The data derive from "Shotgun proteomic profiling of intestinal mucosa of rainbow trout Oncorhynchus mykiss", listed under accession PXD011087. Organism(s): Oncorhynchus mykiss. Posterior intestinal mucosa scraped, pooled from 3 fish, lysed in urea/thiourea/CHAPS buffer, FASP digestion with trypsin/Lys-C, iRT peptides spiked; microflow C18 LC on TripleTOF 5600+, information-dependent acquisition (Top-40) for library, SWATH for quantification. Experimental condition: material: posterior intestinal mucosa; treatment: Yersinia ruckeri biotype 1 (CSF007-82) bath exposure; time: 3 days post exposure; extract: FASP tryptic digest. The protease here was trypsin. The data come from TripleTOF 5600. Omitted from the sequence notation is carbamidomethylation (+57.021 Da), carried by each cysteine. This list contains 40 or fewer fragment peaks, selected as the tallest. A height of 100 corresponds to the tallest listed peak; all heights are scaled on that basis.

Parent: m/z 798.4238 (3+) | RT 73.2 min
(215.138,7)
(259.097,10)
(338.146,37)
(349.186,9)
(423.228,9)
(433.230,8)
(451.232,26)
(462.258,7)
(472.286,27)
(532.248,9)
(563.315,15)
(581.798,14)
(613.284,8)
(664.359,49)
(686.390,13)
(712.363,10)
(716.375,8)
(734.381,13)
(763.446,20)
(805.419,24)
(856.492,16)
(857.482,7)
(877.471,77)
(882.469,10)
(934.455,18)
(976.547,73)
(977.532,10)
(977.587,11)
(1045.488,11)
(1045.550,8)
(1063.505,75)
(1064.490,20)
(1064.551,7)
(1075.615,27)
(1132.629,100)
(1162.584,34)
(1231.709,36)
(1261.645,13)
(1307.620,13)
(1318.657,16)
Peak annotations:
349.186	y3 +SSR
462.258	y4 +L
563.315	y5 +T
664.359	y6 +T
877.471	y8 +NV
976.547	y9 +V
1075.615	y10 +V
1132.629	y11 +G
1231.709	y12 +V
338.146	b3 +EAH
451.232	b4 +I
734.381	b7 +PSV
805.419	b8 +A
934.455	b9 +E
1063.505	b10 +E
532.248	b10(2+)
1162.584	b11 +V
581.798	b11(2+)
1261.645	b12 +V
1318.657	b13 +G
716.375	b7-H2O
1045.488	b10-H2O
215.138	TL internal
613.284	PSVAEE internal
Best match: EAHIPSVAEEVVGVVNVTTLSSR
Confidence in the match: confident, 99%
Precursor error: -4.3 ppm | Intensity explained: 78% | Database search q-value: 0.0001 | Precursor neutral mass: 2392.250 Da